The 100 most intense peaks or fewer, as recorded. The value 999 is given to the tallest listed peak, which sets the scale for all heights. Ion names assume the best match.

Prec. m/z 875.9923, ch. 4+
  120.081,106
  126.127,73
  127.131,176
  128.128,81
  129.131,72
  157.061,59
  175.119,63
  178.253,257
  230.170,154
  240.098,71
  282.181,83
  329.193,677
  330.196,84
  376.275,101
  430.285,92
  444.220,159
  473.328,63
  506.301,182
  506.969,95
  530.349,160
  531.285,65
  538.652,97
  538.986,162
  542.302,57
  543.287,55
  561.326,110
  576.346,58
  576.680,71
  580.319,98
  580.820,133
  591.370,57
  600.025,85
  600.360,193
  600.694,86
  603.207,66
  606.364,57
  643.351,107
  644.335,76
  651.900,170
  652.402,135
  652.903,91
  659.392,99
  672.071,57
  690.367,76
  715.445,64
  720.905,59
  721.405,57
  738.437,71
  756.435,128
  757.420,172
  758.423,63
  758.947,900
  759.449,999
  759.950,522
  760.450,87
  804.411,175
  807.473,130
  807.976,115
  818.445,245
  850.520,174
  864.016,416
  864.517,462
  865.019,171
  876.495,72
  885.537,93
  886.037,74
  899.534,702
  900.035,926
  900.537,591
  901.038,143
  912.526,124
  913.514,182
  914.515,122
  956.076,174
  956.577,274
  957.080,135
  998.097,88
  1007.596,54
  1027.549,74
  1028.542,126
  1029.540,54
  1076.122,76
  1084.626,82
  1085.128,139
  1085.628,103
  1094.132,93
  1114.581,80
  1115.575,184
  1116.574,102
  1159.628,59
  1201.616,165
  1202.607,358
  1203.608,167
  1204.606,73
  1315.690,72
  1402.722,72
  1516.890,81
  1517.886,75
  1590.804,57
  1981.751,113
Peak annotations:
- y(1), 175.12
- y(3), 329.19
- y(4), 444.22
- y(5), 543.29
- y(6), 644.34
- y(7), 757.42
- y(9), 913.51
- y(10), 1028.54
- y(11), 1115.58
- y(12), 1202.61
- y(13), 1315.69
- y(14), 1402.72
- y(16), 1590.80
- b(7)(2+), 651.90
- b(9), 1516.89
- b(9)(2+), 758.95
- b(9)(3+), 506.30
- b(10)(2+), 807.47
- b(10)(3+), 538.65
- b(11)(2+), 864.02
- b(11)(3+), 576.35
- b(12)(2+), 899.53
- b(12)(3+), 600.03
- b(13)(2+), 956.08
- b(16)-18(2+), 1084.63
- b(16)-17(2+), 1085.13
- internal IPA, 282.18
- cleaved tag, 230.17
- tag reporter, 126.13
- tag reporter, 127.13
- tag reporter, 128.13
- tag reporter, 129.13
- y(3) 13C, 330.20
- b(10)(3+) 13C, 538.99
- b(11)(3+) 13C, 576.68
- b(7)(2+) 13C, 652.40
- b(7)(2+) 13C2, 652.90
- y(7) 13C, 758.42
- b(9)(2+) 13C, 759.45
- b(9)(2+) 13C2, 759.95
- b(9)(2+) 13C3, 760.45
- b(10)(2+) 13C, 807.98
- b(11)(2+) 13C, 864.52
- b(11)(2+) 13C2, 865.02
- b(12)(2+) 13C, 900.04
- b(12)(2+) 13C2, 900.54
- b(12)(2+) 13C3, 901.04
- y(9) 13C, 914.52
- b(13)(2+) 13C, 956.58
- b(13)(2+) 13C2, 957.08
- y(10) 13C, 1029.54
- b(16)-17(2+) 13C, 1085.63
- y(11) 13C, 1116.57
- y(12) 13C, 1203.61
- y(12) 13C2, 1204.61
- b(9) 13C, 1517.89
Interpretation: [+229.1629]-K[+229.1629]YRIPADVDPLAITSSLSSDGVLTVN[+0.9840]GPR
ID confidence: 95%
Theoretical neutral mass: 3499.9292 Da | Precursor error: +3.1 ppm | Bond coverage: 18 of 28 | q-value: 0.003 | Measured neutral mass: 3499.940 Da | Residues whose order the peaks leave open: K1-D7, V8-D9, T14-S15, G21-V22, G27-P28

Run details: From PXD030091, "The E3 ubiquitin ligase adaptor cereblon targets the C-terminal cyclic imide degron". The study's record names Homo sapiens and Bos taurus. The sample: material: eye lens; extract: tryptic peptides, high-pH reversed-phase fraction; fraction: 4. The digest was prepared with trypsin. Fragment spectra were generated by HCD and measured on Orbitrap Fusion Lumos.